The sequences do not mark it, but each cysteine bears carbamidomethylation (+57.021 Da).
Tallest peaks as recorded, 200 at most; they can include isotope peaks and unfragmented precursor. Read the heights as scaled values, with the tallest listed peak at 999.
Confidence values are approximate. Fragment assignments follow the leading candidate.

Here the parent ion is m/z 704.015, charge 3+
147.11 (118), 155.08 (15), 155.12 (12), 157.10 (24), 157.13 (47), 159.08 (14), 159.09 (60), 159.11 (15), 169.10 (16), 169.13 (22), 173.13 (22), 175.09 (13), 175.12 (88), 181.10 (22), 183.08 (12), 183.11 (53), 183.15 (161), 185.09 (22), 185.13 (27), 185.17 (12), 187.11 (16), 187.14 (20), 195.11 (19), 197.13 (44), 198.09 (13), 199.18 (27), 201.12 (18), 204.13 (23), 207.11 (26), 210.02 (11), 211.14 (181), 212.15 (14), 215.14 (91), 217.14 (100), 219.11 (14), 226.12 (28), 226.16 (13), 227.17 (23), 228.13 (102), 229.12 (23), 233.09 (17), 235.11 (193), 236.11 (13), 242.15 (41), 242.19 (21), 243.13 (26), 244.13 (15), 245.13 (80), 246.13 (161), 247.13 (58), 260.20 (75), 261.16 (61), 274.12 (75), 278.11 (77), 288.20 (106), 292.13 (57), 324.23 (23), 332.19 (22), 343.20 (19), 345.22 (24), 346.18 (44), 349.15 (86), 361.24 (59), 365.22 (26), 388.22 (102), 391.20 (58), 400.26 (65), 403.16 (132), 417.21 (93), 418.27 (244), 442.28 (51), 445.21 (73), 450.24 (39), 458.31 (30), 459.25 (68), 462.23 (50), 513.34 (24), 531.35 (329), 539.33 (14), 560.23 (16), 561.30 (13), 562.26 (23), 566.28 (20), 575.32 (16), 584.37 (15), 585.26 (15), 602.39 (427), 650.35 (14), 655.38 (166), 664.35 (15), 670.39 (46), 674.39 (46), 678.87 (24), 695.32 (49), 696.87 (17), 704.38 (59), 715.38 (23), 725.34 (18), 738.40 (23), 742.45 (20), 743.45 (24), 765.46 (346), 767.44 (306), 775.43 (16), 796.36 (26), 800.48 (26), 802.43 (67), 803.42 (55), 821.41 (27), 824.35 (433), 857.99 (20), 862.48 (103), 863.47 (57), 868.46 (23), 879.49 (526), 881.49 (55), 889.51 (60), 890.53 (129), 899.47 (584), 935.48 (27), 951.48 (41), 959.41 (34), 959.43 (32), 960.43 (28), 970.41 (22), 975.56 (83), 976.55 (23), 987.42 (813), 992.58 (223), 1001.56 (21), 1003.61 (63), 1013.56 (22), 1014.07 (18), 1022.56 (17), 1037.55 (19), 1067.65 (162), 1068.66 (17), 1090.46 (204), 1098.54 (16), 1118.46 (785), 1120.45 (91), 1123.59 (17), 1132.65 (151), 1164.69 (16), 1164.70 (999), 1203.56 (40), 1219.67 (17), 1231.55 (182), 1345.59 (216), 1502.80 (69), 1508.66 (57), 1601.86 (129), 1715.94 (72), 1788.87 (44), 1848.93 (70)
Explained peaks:
y(1) 147.11
y(2) 260.20
y(3) 361.24
y(4) 418.27
y(5) 531.35
y(6) 602.39
y(7) 765.46
y(8) 879.49
y(9) 992.58
b(4) 566.28
b(5) 695.32
b(6) 824.35
b(7) 987.42
b(8) 1118.46
b(9) 1231.55
b(10) 1345.59
b(11) 1508.66
y(2)-H2O 242.19
y(4)-H2O 400.26
y(4)-NH3²⁺ 201.12
y(5)-H2O 513.34
y(6)-H2O 584.37
y(8)-NH3 862.48
y(9)-NH3 975.56
a(2) 235.11
a(6) 796.36
a(7) 959.43
a(8) 1090.46
internal AI-CO 157.13
internal GT 159.08
internal AI 185.13
internal TL-CO 187.14
internal TL-H2O 197.13
internal TL 215.14
internal ML-CO 217.14
internal LN 228.13
internal AIG 242.15
internal ML 245.13
internal NY 278.11
internal AIGT 343.20
internal NYA 349.15
internal LNY 391.20
internal LNYA 462.23
internal FREE 562.26
a(2) isotope 236.11
a(7) isotope 960.43
Leading candidate: DFFREEYMLNYAIGTLK [99%]
Modified residues: none
Elemental formula: C98H144N22O28S
Calculated mass: 2109.0241 Da
Explained intensity: 50%
Backbone bonds with an ion: 13 of 16
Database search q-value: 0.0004
From protein: 3-hydroxyisobutyryl-CoA hydrolase, mitochondrial (NEMVEDRAFT_v1g158887, A7RHZ5)
Residues: 116-132
Species: Nematostella vectensis
Measured neutral mass: 2109.023 Da
Residues whose order the peaks leave open: D1-R4

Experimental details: The origin of the sample is Nematostella vectensis. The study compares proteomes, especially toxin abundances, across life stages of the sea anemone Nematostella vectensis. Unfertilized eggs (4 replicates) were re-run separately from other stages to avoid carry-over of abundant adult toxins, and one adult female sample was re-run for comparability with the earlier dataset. Cleavage enzyme: trypsin. The mass spectrometer used for acquisition was Q Exactive. The software merged each recognised isotope cluster into one peak at charge 1.